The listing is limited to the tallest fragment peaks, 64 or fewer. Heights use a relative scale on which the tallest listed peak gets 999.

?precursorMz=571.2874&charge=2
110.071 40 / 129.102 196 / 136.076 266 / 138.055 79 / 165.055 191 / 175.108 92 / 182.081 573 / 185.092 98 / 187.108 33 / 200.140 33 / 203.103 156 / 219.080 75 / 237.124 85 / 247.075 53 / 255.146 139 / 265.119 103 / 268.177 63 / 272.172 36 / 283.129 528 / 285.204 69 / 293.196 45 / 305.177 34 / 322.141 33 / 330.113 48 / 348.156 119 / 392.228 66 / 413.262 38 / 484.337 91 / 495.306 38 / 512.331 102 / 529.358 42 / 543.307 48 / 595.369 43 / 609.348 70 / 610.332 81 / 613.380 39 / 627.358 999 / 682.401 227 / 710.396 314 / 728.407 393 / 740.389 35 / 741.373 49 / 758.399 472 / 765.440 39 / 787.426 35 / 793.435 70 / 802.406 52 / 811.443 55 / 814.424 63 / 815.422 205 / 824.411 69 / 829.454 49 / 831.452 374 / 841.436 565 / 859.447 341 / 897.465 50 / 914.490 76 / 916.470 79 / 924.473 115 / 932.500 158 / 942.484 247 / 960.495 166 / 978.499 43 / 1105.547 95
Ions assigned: y1 at 182.081, y2 at 283.129, b2 at 285.204, b3 at 413.262, b4 at 512.331, b5 at 627.358, b6 at 758.399, b7 at 859.447, b8 at 960.495, y2-H2O at 265.119, b2-NH3 at 268.177, b4-NH3 at 495.306, b5-H2O at 609.348, b5-NH3 at 610.332, b5-H2O++ at 305.177, b6-H2O at 740.389, b6-NH3 at 741.373, b7-H2O at 841.436, b8-H2O at 942.484, a4 at 484.337, a7 at 831.452, a8 at 932.500, internal TT-CO at 175.108, internal TT-H2O at 185.092, internal TT at 203.103, internal DM-CO at 219.080, internal DM at 247.075, immonium Y at 136.076
Suggested sequence: KRQVDMTTY
Conf.: confident, 99%
Monoisotopic mass: 1140.5597 Da
Precursor error: +0.4 ppm
Cleavages seen: 7 of 8
Observed mass: 1140.560 Da
Termini: one end was not made by the enzyme
Stretches of unproven order: K1-R2

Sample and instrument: The sample was taken from Caenorhabditis elegans. Conditions of this sample: strain: syp-4::ha(ie29); gfp::cosa-1(meIs8); genotype: HA-tagged SYP-4, GFP-tagged COSA-1; material: meiotic nuclei from germline; time: young adult (48 hours after L1); medium: peptone-enriched nematode growth medium with E. coli OP50; treatment: bait: anti-HA antibody (SYP-4::HA); extract: anti-HA immunoprecipitation, in-gel digestion. The proteins had been digested by chymotrypsin.